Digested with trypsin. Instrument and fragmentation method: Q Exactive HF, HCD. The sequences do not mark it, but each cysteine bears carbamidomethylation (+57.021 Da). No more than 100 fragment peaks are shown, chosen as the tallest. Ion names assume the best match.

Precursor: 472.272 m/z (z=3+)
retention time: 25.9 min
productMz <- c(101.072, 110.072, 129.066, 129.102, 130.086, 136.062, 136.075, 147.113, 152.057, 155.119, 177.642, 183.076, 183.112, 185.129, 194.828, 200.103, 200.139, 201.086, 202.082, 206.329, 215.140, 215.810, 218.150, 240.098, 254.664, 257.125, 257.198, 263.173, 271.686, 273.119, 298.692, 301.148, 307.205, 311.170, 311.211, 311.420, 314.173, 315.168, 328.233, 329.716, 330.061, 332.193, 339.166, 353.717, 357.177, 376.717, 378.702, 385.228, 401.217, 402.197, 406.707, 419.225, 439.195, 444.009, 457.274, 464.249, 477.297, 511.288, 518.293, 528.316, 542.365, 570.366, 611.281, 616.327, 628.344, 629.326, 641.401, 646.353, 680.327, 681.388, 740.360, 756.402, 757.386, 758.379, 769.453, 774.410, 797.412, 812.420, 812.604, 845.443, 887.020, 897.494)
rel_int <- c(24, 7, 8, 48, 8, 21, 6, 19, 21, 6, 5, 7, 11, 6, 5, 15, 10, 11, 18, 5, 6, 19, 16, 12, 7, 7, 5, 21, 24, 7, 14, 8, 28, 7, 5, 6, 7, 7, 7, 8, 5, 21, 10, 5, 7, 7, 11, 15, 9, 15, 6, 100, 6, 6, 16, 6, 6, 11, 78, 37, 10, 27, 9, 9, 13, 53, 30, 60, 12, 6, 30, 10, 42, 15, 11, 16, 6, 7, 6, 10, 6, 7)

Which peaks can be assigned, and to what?
y1 +K 147.113 | y2 +A 218.150 | y3 +N 332.193 | y4 +S 419.225 | y5 +V 518.293 | y6 +Q 646.353 | y7 +Q 774.410 | y8 +A 845.443 | b2 +KK 257.198 | b2(2+) 129.102 | b3 +A 328.233 | b4 +E 457.274 | b5 +I 570.366 | b6 +A 641.401 | b7 +Q 769.453 | b7(2+) 385.228 | y1-NH3 130.086 | y2-H2O 200.139 | y3-NH3 315.168 | y4-H2O 401.217 | y4-NH3 402.197 | y6-H2O 628.344 | y6-NH3 629.326 | y7-H2O 756.402 | y7-NH3 757.386 | y7-H2O(2+) 378.702 | b3-NH3 311.211 | b7-NH3(2+) 376.717 | a5 542.365 | AE-H2O internal 183.076 | IA internal 185.129 | AQ internal 200.103 | AE internal 201.086 | SN internal 202.082 | QQ internal 257.125 | SNA internal 273.119 | VSN internal 301.148 | AEI internal 314.173 | Imm-Q 101.072

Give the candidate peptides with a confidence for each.
1) KKAEIAQQVSNAK [99%]

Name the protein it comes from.
Immunogenic 23 kDa lipoprotein PG3 (PBR_1942, D8DWB4), residues 80 to 92.

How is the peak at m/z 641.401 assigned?
m/z 641.401 is b6: the first 6 residues (KKAEIA), charge 1+.

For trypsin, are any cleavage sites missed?
Count: 2. Location: after K1 and K2.